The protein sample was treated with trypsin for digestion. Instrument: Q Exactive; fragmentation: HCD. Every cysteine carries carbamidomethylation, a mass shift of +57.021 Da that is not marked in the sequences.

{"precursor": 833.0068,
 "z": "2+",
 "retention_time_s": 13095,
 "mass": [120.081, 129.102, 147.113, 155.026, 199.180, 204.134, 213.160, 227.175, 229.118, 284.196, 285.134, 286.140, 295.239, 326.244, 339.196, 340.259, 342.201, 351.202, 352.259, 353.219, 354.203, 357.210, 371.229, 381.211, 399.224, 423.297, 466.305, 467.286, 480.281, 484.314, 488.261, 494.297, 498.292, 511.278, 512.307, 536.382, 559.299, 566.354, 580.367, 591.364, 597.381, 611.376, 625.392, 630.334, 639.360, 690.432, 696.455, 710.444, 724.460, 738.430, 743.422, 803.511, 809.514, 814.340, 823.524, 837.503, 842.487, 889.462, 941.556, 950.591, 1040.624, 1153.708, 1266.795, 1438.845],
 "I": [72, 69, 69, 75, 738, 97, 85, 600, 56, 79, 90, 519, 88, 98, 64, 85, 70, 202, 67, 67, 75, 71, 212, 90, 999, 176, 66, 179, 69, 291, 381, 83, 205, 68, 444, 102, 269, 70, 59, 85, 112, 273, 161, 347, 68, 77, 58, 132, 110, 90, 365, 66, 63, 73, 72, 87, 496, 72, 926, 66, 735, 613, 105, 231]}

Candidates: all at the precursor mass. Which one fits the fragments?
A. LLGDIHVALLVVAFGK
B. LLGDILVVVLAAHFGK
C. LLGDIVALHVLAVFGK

Choose B, LLGDILVVVLAAHFGK. Ion matches (b and y): 10 for A, 20 for B and 11 for C.

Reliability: 99%
Matched peaks: b4 399.22; y9 941.56; a2 199.18; y10 1040.62; y11 1153.71; b2 227.18; internal-LGD 286.14; y8 842.49; b5 512.31; y4 488.26; y7 743.42; y6 630.33; a5 484.31; y5 559.30; y14 1438.85; a4 371.23; y3 351.20; b6 625.39; b7 724.46; y12 1266.80; internal-ILV 326.24; y2 204.13; b4-H2O 381.21; internal-HF 285.13; internal-LV 213.16; b5-H2O 494.30; b3 284.20; imm. F 120.08; b8 823.52; internal-DIL 342.20; y1-H2O 129.10; y1 147.11; internal-DI 229.12